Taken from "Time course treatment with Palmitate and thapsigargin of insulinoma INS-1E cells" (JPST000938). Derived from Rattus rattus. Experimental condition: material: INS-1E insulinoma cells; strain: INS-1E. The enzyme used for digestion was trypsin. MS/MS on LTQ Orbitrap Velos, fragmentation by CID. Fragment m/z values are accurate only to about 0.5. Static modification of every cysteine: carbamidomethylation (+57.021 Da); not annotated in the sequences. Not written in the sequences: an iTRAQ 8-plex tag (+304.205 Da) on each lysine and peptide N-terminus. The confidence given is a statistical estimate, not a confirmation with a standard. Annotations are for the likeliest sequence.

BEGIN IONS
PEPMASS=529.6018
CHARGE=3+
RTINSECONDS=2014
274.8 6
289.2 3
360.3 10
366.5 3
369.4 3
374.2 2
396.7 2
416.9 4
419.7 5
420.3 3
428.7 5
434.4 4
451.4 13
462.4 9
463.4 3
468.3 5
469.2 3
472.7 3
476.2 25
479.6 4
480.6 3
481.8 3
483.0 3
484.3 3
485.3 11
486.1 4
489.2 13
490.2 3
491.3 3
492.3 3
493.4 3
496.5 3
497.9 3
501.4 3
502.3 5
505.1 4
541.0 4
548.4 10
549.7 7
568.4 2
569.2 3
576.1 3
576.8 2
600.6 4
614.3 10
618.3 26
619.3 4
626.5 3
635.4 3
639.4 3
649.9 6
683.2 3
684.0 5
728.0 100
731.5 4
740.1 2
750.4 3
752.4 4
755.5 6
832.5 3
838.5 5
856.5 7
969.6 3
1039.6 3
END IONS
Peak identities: y2 289.2 | y3 360.3 | y7^2 416.9 | b1 434.4 | b6-H2O^2 476.2 | b6^2 485.3 | y4 489.2 | y4 M+1 490.2 | b8^2 614.3 | y5 618.3 | y5 M+1 619.3 | b10^2 728.0 | y6 731.5 | b4 755.5 | y7 832.5 | b5 856.5 | b6 969.6
Interpretation: EASYTLEEARN
ID confidence: almost certain, 99%
Calculated monoisotopic mass: 1585.7891 Da; Backbone bonds with an ion: 8 of 10; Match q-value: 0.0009; Measured neutral mass: 1585.784 Da; Residues whose order the peaks leave open: A2-Y4